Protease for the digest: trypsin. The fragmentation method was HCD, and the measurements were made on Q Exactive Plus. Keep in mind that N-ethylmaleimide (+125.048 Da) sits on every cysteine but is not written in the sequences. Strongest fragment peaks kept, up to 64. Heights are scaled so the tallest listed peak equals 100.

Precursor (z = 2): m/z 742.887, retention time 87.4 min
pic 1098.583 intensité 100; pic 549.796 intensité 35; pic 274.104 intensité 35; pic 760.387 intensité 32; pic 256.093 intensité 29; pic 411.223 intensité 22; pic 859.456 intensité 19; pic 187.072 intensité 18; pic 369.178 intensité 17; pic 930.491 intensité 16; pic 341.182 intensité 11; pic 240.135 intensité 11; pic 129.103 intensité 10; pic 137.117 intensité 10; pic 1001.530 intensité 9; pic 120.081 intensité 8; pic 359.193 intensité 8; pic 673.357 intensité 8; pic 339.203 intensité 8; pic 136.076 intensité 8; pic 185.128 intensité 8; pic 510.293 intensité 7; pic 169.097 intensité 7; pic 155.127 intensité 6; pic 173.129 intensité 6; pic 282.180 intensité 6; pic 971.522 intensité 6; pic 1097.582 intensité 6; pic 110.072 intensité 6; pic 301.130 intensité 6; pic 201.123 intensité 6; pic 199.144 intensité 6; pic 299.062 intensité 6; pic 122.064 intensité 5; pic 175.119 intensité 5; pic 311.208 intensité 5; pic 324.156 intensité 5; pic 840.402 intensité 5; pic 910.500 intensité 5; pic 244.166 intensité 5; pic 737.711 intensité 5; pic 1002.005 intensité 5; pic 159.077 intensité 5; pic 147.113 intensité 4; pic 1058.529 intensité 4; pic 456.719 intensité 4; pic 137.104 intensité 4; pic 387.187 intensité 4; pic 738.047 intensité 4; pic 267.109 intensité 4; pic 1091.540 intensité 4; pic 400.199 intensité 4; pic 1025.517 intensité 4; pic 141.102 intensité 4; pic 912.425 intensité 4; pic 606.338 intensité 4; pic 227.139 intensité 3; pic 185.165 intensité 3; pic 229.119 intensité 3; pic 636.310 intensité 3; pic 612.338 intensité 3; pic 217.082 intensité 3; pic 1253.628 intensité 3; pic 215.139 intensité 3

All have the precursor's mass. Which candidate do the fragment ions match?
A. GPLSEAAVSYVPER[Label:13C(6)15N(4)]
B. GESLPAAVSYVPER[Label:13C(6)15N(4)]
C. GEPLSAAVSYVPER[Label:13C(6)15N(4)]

B = GESLPAAVSYVPER[Label:13C(6)15N(4)]. For the b and y ions, the match counts are 8 for A, 14 for B and 9 for C.

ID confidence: 99%
Marked peaks:
1098.583	y10
549.796	y10++
274.104	b3
760.387	y6
256.093	b3-H2O
411.223	y3
859.456	y7
187.072	b2
369.178	b4-H2O
930.491	y8
240.135	internal PAA
1001.530	y9
359.193	a4
673.357	y5
339.203	internal PAAV
136.076	immonium Y
185.128	y1
510.293	y4
169.097	internal PA
173.129	internal SL-CO
282.180	internal LPA
201.123	internal SL
159.077	a2
387.187	b4
141.102	internal PA-CO
606.338	y11++
217.082	internal ES